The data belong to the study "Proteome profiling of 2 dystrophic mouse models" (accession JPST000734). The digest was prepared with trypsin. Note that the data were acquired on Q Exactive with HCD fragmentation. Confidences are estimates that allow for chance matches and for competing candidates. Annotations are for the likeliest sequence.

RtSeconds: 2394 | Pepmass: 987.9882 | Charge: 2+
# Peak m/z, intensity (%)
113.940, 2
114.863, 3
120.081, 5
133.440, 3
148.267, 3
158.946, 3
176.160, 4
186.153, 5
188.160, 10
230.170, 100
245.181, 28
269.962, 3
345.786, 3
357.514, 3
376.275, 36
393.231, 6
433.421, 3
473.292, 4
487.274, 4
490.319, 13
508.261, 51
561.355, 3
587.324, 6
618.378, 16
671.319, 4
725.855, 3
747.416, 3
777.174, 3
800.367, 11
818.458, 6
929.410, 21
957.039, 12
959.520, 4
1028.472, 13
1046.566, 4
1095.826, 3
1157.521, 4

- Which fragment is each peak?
  y(1) +K(tmt) 376.275
y(2) +N 490.319
y(3) +A 561.355
y(4) +G 618.378
y(5) +E 747.416
y(6) +A 818.458
y(8) +VE 1046.566
b(1) +(tmt)-Y 393.231
b(2) +D 508.261
b(3) +Y 671.319
b(4) +E 800.367
b(5) +E 929.410
b(6) +V 1028.472
b(7) +E 1157.521
y(2)-NH3 473.292
y(11)-NH3^2 725.855
whole tag 230.170

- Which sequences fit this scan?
  (tmt)-YDYEEVEAEGANK(tmt)
Match confidence: firm

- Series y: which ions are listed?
  y1, y2, y3, y4, y5, y6 and y8.

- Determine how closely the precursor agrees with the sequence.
  The calculated m/z comes out at 987.9885, for an error of -0.3 ppm.